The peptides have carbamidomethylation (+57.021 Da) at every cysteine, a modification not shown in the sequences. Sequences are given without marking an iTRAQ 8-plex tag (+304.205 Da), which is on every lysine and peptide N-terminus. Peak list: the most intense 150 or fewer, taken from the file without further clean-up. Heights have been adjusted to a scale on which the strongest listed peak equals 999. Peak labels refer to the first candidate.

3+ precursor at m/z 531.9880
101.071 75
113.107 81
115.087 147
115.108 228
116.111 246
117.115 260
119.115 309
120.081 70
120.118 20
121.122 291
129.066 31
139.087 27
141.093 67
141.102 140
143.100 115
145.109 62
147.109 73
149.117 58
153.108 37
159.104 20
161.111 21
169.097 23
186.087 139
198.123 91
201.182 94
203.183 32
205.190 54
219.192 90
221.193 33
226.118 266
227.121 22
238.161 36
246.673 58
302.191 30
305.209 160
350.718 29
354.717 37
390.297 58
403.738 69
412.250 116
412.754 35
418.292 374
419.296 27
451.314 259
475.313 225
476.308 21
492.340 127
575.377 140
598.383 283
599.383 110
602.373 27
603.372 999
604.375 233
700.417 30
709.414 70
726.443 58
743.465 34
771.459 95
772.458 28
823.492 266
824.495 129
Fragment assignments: 101.071: immonium Q, 113.107: reporter, 115.108: reporter, 116.111: reporter, 117.115: reporter, 119.115: reporter, 120.118: reporter, 121.122: reporter, 141.102: int PA-CO, 169.097: int PA, 186.087: int GQ, 198.123: int QP-CO, 226.118: int QP, 227.121: int QP 13C, 305.209: cleaved tag, 390.297: a1, 403.738: y4-NH3^2, 412.250: y4^2, 412.754: y4^2 13C, 418.292: b1, 419.296: b1 13C, 451.314: y1, 475.313: b2, 575.377: a3, 598.383: y2, 599.383: y2 13C, 603.372: b3, 604.375: b3 13C, 700.417: b4, 709.414: y3-NH3, 726.443: y3, 743.465: a5, 771.459: b5, 772.458: b5 13C, 823.492: y4, 824.495: y4 13C
Peptide matches:
#1 IGQPAPQFK (99%)
Modified residues: only the fixed ones; Molecular formula: C60[13C]14H120N18[15N]2O18; Cleavages seen: 8 of 8; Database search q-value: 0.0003; Source protein: Peroxiredoxin-2 (NKEF-B, A0A0F6MVY1); Organism: Ctenopharyngodon idella; Order not fixed by the main ion series: none

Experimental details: Proteins were subjected to digestion with trypsin. Spectra were acquired on Q Exactive.